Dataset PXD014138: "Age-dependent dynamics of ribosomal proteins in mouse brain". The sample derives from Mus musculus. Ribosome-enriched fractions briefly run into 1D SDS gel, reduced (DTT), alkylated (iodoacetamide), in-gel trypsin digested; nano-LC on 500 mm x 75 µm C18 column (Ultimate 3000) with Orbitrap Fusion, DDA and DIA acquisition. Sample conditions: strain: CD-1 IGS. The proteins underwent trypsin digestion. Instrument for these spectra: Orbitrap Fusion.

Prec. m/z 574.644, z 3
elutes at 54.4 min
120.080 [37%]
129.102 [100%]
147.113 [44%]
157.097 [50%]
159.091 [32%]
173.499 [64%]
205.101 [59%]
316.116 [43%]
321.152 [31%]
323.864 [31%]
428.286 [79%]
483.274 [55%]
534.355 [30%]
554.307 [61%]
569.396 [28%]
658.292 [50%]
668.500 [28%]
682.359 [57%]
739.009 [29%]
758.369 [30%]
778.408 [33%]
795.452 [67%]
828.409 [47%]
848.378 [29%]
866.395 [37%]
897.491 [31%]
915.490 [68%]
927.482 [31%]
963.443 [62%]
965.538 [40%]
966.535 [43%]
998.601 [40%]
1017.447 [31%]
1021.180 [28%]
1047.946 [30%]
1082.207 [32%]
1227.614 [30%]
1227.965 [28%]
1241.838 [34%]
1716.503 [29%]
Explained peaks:
147.11	y1
483.27	y4
554.31	y5
682.36	y6
795.45	y7
965.54	y9
658.29	b6
828.41	b8
927.48	b9
129.10	y1-H2O
778.41	y7-NH3
316.12	int. DEA
966.54	y9 isotope
Peptide: [+27.9949]-SKVDEAVAVLQAHQAK
Certainty: 60%
Other contenders: S[+27.9949]KVDEAVAVLQAHQAK - 10%; anything else - 30%
Neutral mass: 1720.910 Da